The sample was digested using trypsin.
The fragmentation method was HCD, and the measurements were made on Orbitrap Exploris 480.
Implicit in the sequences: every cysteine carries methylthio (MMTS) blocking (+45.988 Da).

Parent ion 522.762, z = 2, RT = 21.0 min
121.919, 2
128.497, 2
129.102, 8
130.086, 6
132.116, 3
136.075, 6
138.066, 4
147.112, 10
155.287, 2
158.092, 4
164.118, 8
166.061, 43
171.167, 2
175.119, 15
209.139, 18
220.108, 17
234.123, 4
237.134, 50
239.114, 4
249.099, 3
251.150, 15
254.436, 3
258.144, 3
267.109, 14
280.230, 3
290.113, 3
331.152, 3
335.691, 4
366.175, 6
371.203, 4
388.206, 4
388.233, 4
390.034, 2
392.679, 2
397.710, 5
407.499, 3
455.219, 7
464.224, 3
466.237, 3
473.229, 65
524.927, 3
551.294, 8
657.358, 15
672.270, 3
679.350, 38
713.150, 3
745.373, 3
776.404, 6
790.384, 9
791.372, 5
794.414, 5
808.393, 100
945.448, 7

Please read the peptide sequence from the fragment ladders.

The precursor sits at m/z 522.762 with charge 2+, so the neutral mass is 1043.509 Da.

Series: y; read from: C-terminus; start: water plus a proton (19.018):
y1 175.119: +156.101 = R
y3 388.233: +213.114 = a mass that would fit G + R, or N + V
y4 551.294: +163.061 = Y
y5 679.350: +128.056 = Q
y6 808.393: +129.043 = E
y7 945.448: +137.055 = H
Spacing between the final y ion and MH+: 99.07 = V

b series, read from the N-terminus, beginning at a proton (1.007):
b2 237.134: +236.127 = a mass that would fit H + V
b3 366.175: +129.041 = E

Putting the steps together: VHEQY[213.114]R. This is not a full sequence.

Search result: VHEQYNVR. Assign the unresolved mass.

Gap 213.114 -> NV (213.111)
Peptide mass: 1043.515 Da (calculated).

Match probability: 99%
Fragment ions:
175.119  y1
388.233  y3
551.294  y4
679.350  y5
808.393  y6
945.448  y7
473.229  y7 2+
237.134  b2
366.175  b3
158.092  y1-NH3
371.203  y3-NH3
790.384  y6-H2O
791.372  y6-NH3
464.224  y7-H2O 2+
209.139  a2
239.114  int HE-CO
249.099  int HE-H2O
267.109  int HE
136.075  Y immonium